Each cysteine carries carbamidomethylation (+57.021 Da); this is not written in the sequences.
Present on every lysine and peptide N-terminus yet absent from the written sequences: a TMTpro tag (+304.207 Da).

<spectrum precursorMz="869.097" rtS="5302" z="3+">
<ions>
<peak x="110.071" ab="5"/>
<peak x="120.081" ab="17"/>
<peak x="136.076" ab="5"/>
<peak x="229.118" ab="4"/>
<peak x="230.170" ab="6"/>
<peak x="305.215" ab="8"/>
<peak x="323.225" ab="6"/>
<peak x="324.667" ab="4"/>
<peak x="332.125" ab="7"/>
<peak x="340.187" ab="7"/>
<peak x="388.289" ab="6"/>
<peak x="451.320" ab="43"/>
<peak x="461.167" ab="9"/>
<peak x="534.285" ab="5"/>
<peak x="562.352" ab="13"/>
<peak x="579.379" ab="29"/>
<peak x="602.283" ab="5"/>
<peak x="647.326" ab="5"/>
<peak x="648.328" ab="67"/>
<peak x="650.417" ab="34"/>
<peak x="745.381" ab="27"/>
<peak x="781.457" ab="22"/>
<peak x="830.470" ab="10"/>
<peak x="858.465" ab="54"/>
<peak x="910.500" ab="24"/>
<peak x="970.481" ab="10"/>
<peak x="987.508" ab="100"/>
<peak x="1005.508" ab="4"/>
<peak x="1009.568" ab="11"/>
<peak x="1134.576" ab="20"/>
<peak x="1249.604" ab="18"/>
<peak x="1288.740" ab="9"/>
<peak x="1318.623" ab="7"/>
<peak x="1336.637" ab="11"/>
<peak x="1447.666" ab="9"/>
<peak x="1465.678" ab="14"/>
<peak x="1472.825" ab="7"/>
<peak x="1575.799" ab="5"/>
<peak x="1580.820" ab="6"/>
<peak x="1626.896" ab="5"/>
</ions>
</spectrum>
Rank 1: DNNPLEFDSEMVEMAQK (secure)
Modified residues: only the fixed ones | Formula: C99[13C]14H179N23[15N]4O38S2 | From protein: BBSome complex member BBS4 (Bbs4, A0A8I6AHB5) | Protein positions: 431-447 | Measured neutral mass: 2604.269 Da | Stretches of unproven order: D1-N2
Identified fragments: [(120.081, "imm. F"), (229.118, "int(VE)"), (305.215, "cleaved tag"), (340.187, "int(PLE)"), (451.320, "y1"), (534.285, "b2"), (562.352, "y2-NH3"), (579.379, "y2"), (602.283, "int(PLEFD)"), (648.328, "b3"), (650.417, "y3"), (745.381, "b4"), (781.457, "y4"), (830.470, "a5"), (858.465, "b5"), (910.500, "y5"), (970.481, "b6-NH3"), (987.508, "b6"), (1009.568, "y6"), (1134.576, "b7"), (1249.604, "b8"), (1318.623, "b9-H2O"), (1336.637, "b9"), (1447.666, "b10-H2O"), (1465.678, "b10")]

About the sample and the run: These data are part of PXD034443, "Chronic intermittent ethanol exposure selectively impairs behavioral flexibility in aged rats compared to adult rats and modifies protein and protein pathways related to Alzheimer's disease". The sample was obtained from Rattus norvegicus. Sample conditions: material: hippocampus; time: young adult (8 weeks old at start); tmt mix: ethanol gavage and water gavage rats; fraction: 15. The peptides result from digestion with trypsin. The peptides were measured on Q Exactive HF.